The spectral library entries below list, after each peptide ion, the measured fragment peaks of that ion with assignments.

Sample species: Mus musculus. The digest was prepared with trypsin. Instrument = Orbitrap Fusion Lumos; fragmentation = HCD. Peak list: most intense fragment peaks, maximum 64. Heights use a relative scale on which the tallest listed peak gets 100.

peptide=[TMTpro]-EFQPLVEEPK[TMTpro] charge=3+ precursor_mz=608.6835
110.0713 4
120.0808 7 (imm F)
136.0757 3
169.0971 2
178.3739 3
183.1491 15 (internal PL-CO)
187.1440 2
201.1232 4 (internal VE-CO)
211.1439 11 (internal PL)
215.1390 2
229.1182 5 (internal VE)
230.1701 6
231.0975 2 (internal EE-CO)
241.0819 3 (internal EE-H2O)
259.0924 3 (internal EE)
274.6898 19 (y2²⁺)
276.1342 4 (internal FQ)
291.1663 2
299.6796 4
305.2143 6 (cleaved tag)
308.1928 2
310.2124 5 (internal PLV)
328.1617 2
346.0880 2
355.1957 17
358.1608 2 (internal VEE)
388.2879 4
403.7220 11
406.2621 3 (a1)
413.2432 2
422.2482 2
434.2570 19 (b1)
439.2550 4 (internal PLVE)
450.3172 2
451.3199 34 (y1)
460.2638 3
522.3569 6
547.3707 4
548.3724 76 (y2)
550.3874 2
553.3307 2 (a2)
563.3157 2 (b2-H2O)
569.3253 3
579.3781 2
581.3251 21 (b2)
598.3516 9
621.4250 3
659.4050 6 (y3-H2O)
661.3835 3
677.4150 4 (y3)
681.3885 8 (a3)
691.3715 2 (b3-H2O)
708.3813 5
709.3832 100 (b3)
716.3935 4
760.4506 2
788.4462 4 (y4-H2O)
806.4547 9 (y4)
858.4274 2
891.5248 4 (a5)
905.5245 6 (y5)
919.5195 16 (b5)
941.4641 2
1018.5901 3 (b6)
Confidence: 99%

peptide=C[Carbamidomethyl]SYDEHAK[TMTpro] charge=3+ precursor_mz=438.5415
110.0713 55 (imm H)
111.0553 3
116.0165 10
136.0757 40 (imm Y)
139.0501 4
157.0607 11
158.0269 9
161.0378 5
175.0534 11
175.1188 10
178.3690 4
181.1084 4 (internal HA-CO)
185.0377 5
188.0704 3
202.0642 4
203.0482 15
209.1030 8 (internal HA)
220.0748 27 (a2)
221.1031 10
223.1075 16 (internal SY-CO)
230.0593 6 (b2-H2O)
230.1699 7
233.1802 4
245.0765 4 (internal DE)
248.0698 6 (b2)
249.0980 21 (internal EH-H2O)
251.1024 8 (internal SY)
267.1085 17 (internal EH)
275.1025 3
279.0974 9 (internal YD)
305.2142 12 (cleaved tag)
320.1353 4 (internal EHA-H2O)
329.7095 5
330.2113 53 (y3²⁺)
338.1457 4 (internal EHA)
349.6929 3
358.6982 5
364.1249 6 (internal DEH-H2O)
366.1294 9 (internal SYD)
382.1353 17 (internal DEH)
385.7274 12 (y4-H2O²⁺)
388.2875 7
392.2467 3
393.1223 5 (b3-H2O)
394.7332 7 (y4²⁺)
419.2574 3
443.2409 3 (y5-H2O²⁺)
450.3167 3
451.3196 70 (y1)
452.2459 20 (y5²⁺)
453.1719 4 (internal DEHA)
499.2779 4
517.2036 6
521.3533 5
522.3565 100 (y2)
533.7772 9 (y6²⁺)
545.1982 6 (internal YDEH)
577.2933 5 (y7²⁺)
604.2350 6
616.2352 3
632.2300 6
659.4147 11 (y3)
703.2669 4
905.4111 3
Confidence: 99%

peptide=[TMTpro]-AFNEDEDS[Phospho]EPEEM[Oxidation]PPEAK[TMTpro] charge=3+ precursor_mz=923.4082
136.0755 10
178.3720 8
199.1073 6
227.1022 13
230.1698 17
244.0925 6
245.0764 8
305.2140 19 (cleaved tag)
314.0980 6
341.1086 5
356.1447 11 (internal EPE)
360.2218 12
374.7295 13 (y4²⁺)
376.2512 22 (b1)
388.2876 14
392.2461 14
423.2559 26 (y5²⁺)
425.1302 6
445.2725 10
451.3196 100 (y1)
463.1455 6
463.2832 9
503.1802 7 (internal PEEM[Oxidation])
505.3300 13 (y2-NH3)
522.3564 16 (y2)
544.3411 21
552.2617 6
552.7636 7
562.3514 28
579.3781 25
582.3599 18
615.2698 6
620.3566 9
622.3835 9
623.7729 7
624.2740 9
631.3731 7
639.3810 72
649.3828 11
651.3987 8 (y3)
690.4100 8
707.4370 6
719.4366 15
732.4203 10
748.4515 17 (y4)
750.4320 6
752.4651 34
766.4048 6 (b4)
804.4048 18
845.5040 27 (y5)
846.4609 6
863.4941 5
864.4761 8
881.4316 7 (b5)
881.5062 12
933.4481 6
974.5215 7 (y6-H2O)
992.5357 12 (y6)
1010.4730 6 (b6)
1089.5482 7
1131.5111 5
1132.5114 5
1323.5645 10 (b9-H3PO4)
1324.5673 12 (b9-H3PO4 13C)
Confidence: 90%
Next best: [TMTpro]-AFNEDEDS[Phospho]EP[Oxidation]EEMPPEAK[TMTpro], 5%